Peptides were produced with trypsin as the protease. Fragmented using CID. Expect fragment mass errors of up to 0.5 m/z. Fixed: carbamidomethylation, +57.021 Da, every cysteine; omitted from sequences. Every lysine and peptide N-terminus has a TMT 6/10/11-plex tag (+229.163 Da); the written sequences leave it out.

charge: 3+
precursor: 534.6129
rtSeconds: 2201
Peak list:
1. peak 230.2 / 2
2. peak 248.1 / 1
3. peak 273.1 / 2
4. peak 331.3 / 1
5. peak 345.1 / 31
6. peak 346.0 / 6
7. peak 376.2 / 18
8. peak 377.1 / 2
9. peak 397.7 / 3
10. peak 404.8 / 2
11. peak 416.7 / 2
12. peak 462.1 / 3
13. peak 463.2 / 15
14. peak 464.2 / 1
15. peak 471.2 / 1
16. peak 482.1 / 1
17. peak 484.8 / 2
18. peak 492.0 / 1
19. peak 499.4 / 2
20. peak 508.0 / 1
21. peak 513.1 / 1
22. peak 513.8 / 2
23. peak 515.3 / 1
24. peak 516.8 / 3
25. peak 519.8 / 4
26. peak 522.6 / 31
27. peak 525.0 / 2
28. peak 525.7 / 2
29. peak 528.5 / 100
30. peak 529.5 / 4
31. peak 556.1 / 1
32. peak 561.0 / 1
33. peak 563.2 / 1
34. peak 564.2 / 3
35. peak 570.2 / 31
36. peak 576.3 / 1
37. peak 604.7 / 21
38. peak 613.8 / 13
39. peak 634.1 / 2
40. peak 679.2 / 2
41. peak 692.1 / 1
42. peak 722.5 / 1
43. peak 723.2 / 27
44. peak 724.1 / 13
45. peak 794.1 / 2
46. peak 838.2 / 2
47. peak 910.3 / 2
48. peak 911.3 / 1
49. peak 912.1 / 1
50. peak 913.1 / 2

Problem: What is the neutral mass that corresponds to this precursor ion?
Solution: The neutral mass is 1600.817 Da, from (m/z − 1.00728) × 3.

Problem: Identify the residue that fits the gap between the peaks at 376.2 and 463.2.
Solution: The interval measures 87.0 and matches serine (S), residue mass 87.0.

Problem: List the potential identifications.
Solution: {"VAAYCEDTSK": 0.99}

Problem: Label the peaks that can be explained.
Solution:
  376.2 y1
  463.2 y2
  564.2 y3
  679.2 y4
  397.7 b5(2+)
  462.1 b6(2+)
  519.8 b7(2+)
  570.2 b8(2+)
  613.8 b9(2+)
  604.7 b9-18(2+)
  528.5 parent-18(3+)
  377.1 y1 13C
  464.2 y2 13C

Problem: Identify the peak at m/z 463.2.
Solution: The ion at m/z 463.2 is y2, corresponding to the last 2 residues (SK), charge 1+.

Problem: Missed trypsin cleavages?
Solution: It has none.

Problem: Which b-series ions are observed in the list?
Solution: b5, b6, b7, b8 and b9.